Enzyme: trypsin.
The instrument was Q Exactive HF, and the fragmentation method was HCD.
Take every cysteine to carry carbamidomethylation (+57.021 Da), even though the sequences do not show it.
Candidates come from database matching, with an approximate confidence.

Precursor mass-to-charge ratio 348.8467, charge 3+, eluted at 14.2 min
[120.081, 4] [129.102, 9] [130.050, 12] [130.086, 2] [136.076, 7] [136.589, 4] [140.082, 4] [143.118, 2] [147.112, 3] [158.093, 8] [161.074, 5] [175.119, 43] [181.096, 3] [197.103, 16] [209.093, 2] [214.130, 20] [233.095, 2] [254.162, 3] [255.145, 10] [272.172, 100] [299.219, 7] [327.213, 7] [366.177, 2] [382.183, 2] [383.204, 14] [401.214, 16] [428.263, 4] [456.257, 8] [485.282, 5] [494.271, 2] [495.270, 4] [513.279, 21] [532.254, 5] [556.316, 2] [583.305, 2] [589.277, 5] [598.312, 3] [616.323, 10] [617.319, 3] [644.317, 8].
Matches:
1) GRIEGMEPR: very strong, 99%
Precursor error: +0.1 ppm; Explained intensity: 82%; Observed mass: 1043.518 Da
Matched peaks: 136.589 y2^2+; 158.093 y1-NH3; 175.119 y1; 197.103 b2-NH3; 214.130 b2; 254.162 y2-H2O; 255.145 y2-NH3; 272.172 y2; 299.219 a3; 327.213 b3; 383.204 y3-H2O; 401.214 y3; 428.263 a4; 456.257 b4; 485.282 a5; 495.270 b5-H2O; 513.279 b5; 532.254 y4; 589.277 y5; 616.323 a6; 644.317 b6